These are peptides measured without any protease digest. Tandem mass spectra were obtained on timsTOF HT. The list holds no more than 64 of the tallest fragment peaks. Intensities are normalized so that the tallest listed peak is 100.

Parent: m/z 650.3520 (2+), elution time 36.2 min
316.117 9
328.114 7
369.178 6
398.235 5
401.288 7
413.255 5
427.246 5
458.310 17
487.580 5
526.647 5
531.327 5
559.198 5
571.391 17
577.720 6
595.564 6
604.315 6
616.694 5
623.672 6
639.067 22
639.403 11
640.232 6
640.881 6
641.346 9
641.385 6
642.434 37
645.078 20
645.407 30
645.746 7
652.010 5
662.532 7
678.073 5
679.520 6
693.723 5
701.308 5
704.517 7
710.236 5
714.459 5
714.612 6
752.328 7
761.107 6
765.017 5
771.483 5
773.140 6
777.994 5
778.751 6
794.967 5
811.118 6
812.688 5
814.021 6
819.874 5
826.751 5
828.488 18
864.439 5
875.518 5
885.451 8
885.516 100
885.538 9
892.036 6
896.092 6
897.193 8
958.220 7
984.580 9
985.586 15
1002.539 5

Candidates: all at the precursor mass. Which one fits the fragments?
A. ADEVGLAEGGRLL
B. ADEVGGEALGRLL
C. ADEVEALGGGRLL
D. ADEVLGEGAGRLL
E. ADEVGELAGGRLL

B, sequence ADEVGGEALGRLL. Matched b and y ions stand at 6 for A, 9 for B, 5 for C, 5 for D and 6 for E.

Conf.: 99%
Fragment matches: 401.288 (y3); 458.310 (y4); 571.391 (y5); 642.434 (y6); 771.483 (y7); 828.488 (y8); 885.516 (y9); 984.580 (y10); 316.117 (b3); 641.346 (precursor-H2O++)